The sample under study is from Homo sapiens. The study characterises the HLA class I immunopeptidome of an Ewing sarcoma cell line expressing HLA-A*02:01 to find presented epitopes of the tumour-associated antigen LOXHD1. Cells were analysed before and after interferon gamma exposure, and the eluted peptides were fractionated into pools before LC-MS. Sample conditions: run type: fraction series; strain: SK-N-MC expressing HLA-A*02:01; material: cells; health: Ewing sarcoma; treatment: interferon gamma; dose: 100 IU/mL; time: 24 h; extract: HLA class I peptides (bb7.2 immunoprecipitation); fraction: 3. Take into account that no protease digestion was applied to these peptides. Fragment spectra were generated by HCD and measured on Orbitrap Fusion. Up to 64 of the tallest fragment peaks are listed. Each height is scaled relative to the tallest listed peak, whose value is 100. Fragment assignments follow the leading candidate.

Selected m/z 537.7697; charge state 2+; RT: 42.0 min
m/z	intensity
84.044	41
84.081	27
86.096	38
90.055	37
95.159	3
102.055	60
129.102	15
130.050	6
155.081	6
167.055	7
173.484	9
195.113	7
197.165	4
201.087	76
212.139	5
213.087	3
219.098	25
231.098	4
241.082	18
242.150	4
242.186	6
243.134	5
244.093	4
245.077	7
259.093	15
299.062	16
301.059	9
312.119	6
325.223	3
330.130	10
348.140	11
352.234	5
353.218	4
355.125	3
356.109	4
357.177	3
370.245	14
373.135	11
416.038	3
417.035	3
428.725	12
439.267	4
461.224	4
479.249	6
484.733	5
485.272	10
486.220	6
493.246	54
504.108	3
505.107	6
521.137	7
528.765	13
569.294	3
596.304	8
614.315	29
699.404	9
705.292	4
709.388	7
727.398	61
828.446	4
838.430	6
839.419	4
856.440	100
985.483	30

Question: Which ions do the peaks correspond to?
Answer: y(1) (90.055); y(2) (219.098); y(3) (348.140); y(4) (461.224); y(6) (705.292); b(2) (242.186); b(3) (370.245); b(4) (485.272); b(5) (614.315); b(6) (727.398); b(7) (856.440); b(7)++ (428.725); b(8) (985.483); b(8)++ (493.246); y(2)-H2O (201.087); y(3)-H2O (330.130); b(3)-H2O (352.234); b(3)-NH3 (353.218); b(5)-H2O (596.304); b(6)-H2O (709.388); b(7)-H2O (838.430); b(7)-NH3 (839.419); b(8)-NH3++ (484.733); a(6) (699.404); a(7) (828.446); p-H2O++ (528.765); int EE-CO (231.098); int EE-H2O (241.082); int LQ (242.150); int EI (243.134); int QD (244.093); int DE (245.077); int EE (259.093); int QDE-H2O (355.125); int LQD (357.177); int QDE (373.135); int LQDE (486.220); Imm-E-H2O (84.044); Imm-K-NH3 (84.081); Imm-L/I (86.096); Imm-E (102.055)

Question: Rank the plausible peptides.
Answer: KLQDEIEEA
Match confidence: 0.99

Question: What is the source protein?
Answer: Centrosomal protein of 95 kDa (CEP95, Q96GE4), residues 610 to 618.

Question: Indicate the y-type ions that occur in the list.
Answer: y1, y2, y3, y4 and y6.

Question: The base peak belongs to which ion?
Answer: The ion b(7) accounts for m/z 856.440: the first 7 residues (KLQDEIE), charge 1+.